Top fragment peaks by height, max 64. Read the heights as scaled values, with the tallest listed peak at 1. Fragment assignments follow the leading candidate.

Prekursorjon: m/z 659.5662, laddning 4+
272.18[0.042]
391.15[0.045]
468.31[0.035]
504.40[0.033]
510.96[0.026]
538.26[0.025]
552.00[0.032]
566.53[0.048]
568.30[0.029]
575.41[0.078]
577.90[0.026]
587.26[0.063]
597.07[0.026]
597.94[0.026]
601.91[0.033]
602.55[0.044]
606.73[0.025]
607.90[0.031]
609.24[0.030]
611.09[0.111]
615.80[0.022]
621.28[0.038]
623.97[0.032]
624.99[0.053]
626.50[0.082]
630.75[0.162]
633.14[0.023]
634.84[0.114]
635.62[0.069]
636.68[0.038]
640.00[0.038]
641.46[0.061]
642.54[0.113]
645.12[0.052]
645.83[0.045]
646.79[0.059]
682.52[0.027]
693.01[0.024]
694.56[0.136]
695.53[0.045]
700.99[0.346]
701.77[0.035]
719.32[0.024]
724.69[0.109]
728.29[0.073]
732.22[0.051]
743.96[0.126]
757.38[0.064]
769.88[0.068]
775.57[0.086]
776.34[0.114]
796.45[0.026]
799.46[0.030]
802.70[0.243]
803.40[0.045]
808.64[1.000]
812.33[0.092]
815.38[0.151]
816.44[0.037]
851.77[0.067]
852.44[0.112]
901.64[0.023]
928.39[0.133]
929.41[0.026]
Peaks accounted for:
m/z 694.56: y12^2
m/z 743.96: y13^2 +V
m/z 611.09: y16^3 +QSE
m/z 776.34: y21^3
m/z 641.46: y6-H3PO4
m/z 808.64: y14^2 or y22^3
Shortlist:
- LVPHTVASQSEVDVAS[+79.9663]PVS[+79.9663]EKAPK - 99%
Mods: phosphorylation on S16 and phosphorylation on S19
Calculated mass: 2634.2343 Da
Share of listed intensity explained: 30%
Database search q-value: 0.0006
Residues the ladder does not order: L1-P3, H4-S8, Q9-E11, D13-K24

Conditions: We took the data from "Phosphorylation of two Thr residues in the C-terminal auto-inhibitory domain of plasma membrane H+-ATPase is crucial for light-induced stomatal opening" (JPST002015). Derived from Arabidopsis thaliana. Experimental condition: material: guard cell protoplasts; extract: phosphopeptides (HAMMOC enrichment). Protease used: trypsin. Data were collected on LTQ Orbitrap. Fragments were measured at unit resolution, so match them within 0.5 m/z.